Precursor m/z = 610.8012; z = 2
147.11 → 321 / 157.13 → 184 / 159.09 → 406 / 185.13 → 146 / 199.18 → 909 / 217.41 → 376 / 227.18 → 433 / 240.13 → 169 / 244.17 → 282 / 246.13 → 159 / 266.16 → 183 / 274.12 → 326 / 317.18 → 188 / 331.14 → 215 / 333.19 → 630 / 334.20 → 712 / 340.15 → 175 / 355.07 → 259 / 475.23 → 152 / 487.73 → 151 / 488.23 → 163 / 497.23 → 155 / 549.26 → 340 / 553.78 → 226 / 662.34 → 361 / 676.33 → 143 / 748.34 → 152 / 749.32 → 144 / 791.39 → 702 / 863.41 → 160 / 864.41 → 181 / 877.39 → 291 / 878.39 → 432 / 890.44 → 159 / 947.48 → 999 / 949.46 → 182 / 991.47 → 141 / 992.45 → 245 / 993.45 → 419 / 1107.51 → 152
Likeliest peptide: LC[Carbamidomethyl]GVELSSEAR (prob. 99%)
Intensity explained: 27% | Bonds covered: 6 of 10 | Precursor neutral mass: 1219.588 Da | Residues the ladder does not order: S7-R11
Peaks accounted for:
y9: 947.48
y7: 791.39
y6: 662.34
y5: 549.26
b2: 274.12
b3: 331.14
a2: 246.13
y10: 1107.51

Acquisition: The sample was sourced from Bos taurus. The proteins were cleaved with trypsin. Fragmentation was carried out by HCD, with Q Exactive as the instrument.